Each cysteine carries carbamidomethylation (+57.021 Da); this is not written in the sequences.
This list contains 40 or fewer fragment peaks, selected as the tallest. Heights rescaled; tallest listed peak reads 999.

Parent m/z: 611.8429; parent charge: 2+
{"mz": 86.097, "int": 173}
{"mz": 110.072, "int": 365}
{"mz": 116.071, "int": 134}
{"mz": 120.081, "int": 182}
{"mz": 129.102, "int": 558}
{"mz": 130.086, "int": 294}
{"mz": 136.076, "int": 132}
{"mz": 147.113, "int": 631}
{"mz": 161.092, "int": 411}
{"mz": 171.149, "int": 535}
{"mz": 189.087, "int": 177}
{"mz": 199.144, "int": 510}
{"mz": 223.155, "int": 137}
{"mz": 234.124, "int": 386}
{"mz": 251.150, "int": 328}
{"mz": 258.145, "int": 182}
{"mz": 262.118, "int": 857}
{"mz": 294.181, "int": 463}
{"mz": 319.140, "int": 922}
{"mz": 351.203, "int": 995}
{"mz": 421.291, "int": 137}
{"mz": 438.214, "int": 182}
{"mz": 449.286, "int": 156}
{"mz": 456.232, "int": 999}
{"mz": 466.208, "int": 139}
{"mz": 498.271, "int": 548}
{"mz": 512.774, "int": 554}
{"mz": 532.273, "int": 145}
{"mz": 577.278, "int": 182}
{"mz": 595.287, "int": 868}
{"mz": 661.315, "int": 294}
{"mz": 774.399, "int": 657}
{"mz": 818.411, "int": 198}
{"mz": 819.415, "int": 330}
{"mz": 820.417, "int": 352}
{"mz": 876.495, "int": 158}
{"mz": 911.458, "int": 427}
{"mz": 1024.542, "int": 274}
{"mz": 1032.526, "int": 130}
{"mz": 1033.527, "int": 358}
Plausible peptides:
1. VVLHLENAAEK 0.99
Modifications: none; Monoisotopic mass: 1221.6717 Da; Precursor mass error: -0.4 ppm; Organism: Segatella baroniae; Stretches of unproven order: N7-A8, A9-E10
Peak labels:
m/z 86.097: imm L/I
m/z 110.072: imm H
m/z 129.102: y1-H2O
m/z 130.086: y1-NH3
m/z 147.113: y1
m/z 171.149: a2
m/z 199.144: b2
m/z 223.155: int LH-CO
m/z 251.150: int LH
m/z 258.145: y2-H2O
m/z 421.291: a4
m/z 449.286: b4
m/z 456.232: y8++
m/z 512.774: y9++
m/z 532.273: y5
m/z 661.315: y6
m/z 774.399: y7
m/z 876.495: b8
m/z 911.458: y8
m/z 1024.542: y9

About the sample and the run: The sample was sourced from Segatella baroniae B14. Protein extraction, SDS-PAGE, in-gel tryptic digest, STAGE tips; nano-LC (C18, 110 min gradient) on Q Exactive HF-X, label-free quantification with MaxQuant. The sample was digested using trypsin. Fragmented using HCD.